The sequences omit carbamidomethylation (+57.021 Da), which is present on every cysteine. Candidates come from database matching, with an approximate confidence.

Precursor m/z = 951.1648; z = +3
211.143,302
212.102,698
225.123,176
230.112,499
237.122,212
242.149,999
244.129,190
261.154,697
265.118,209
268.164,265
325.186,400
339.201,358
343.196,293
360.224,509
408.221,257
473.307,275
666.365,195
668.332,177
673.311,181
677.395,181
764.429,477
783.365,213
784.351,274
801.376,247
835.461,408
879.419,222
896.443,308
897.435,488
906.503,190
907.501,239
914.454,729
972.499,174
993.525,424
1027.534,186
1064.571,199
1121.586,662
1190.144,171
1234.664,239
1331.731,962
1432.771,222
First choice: IQTQTDNIIQTYTPIGASAASGFLVNK (confidence 0.99)
PTMs: none | Mass error: -1.3 ppm | Bonds covered: 18 of 26 | Protein's organism: Nitrospira moscoviensis | Neutral mass: 2850.473 Da | Order not fixed by the main ion series: I1-Q2, Q4-N7, Q10-Y12, G22-F23, N26-K27
Annotated peaks:
m/z 211.14: internal-PI
m/z 212.10: internal-QT-H2O
m/z 225.12: b2-NH3
m/z 230.11: internal-QT
m/z 237.12: internal-TY-CO
m/z 242.15: b2
m/z 244.13: y2-NH3
m/z 261.15: y2
m/z 265.12: internal-TY
m/z 268.16: internal-PIG
m/z 325.19: b3-H2O
m/z 339.20: y6 2+
m/z 343.20: b3
m/z 360.22: y3
m/z 473.31: y4
m/z 666.37: y14 2+
m/z 677.40: y6
m/z 764.43: y7
m/z 783.37: b7-H2O
m/z 784.35: b7-NH3
m/z 801.38: b7
m/z 835.46: y8
m/z 896.44: b8-H2O
m/z 897.44: b8-NH3
m/z 906.50: y9
m/z 914.45: b8
m/z 993.53: y10
m/z 1027.53: b9
m/z 1064.57: y11
m/z 1121.59: y12
m/z 1234.66: y13
m/z 1331.73: y14
m/z 1432.77: y15

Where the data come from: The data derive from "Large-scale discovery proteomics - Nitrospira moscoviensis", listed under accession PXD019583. Source species: Nitrospira moscoviensis. The sample: run type: fraction series; strain: M-1; genome: NZ_CP011801.1; material: cells; medium: NOB mineral salts medium with nitrite; setting: membrane bioreactor, steady state; extract: soluble protein fraction, high pH reversed-phase fractionated; fraction: high pH fraction 8. The digestion used trypsin. Spectrometer: Q Exactive.